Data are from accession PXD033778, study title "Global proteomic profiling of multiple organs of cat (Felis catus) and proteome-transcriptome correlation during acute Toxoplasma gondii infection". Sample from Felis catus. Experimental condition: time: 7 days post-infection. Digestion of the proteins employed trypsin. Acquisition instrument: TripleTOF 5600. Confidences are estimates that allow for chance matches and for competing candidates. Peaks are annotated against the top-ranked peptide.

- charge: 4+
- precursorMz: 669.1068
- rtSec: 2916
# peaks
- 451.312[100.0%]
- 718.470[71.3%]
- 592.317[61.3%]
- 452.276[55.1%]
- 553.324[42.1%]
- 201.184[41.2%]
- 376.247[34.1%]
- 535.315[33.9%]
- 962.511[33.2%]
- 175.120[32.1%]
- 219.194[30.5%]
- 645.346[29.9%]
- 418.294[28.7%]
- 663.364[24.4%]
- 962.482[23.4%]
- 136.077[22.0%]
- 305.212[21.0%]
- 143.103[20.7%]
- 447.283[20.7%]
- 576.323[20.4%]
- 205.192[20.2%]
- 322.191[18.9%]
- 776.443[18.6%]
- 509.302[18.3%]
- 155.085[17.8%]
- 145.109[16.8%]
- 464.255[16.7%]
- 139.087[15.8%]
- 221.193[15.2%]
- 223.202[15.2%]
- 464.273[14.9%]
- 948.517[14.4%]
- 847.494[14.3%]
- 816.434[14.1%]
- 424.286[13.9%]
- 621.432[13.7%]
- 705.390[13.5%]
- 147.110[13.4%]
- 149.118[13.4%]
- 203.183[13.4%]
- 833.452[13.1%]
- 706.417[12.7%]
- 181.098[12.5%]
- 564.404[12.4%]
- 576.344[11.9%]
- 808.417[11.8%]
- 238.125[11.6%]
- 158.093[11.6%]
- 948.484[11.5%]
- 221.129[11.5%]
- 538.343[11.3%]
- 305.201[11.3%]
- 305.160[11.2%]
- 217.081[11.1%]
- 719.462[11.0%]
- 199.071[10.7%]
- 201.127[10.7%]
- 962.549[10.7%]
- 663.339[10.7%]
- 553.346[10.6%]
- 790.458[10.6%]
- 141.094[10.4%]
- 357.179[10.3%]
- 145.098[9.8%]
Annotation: 451.312 y1 +K[iTRAQ8plex] | 564.404 y2 +L | 621.432 y3 +G | 718.470 y4 +P | 376.247 b1 +[iTRAQ8plex]-A | 447.283 b2 +A | 576.323 b3 +E | 663.364 b4 +S | 776.443 b5 +L | 847.494 b6 +A | 962.511 b7 +D | 645.346 b4-H2O | 136.077 imm(Y) | 305.212 cleaved tag
Sequence: [iTRAQ8plex]-AAESLADPTEYENLFPGLK[iTRAQ8plex] (confidence 0.99)
Modifications: an iTRAQ 8-plex tag on the N-terminus and an iTRAQ 8-plex tag on K19; Cleavages seen: 11 of 18; Source protein: Coatomer subunit beta' (COPB2, A0ABI7XSD1); Taxon: Felis catus; Order not shown by the fragments: P8-F15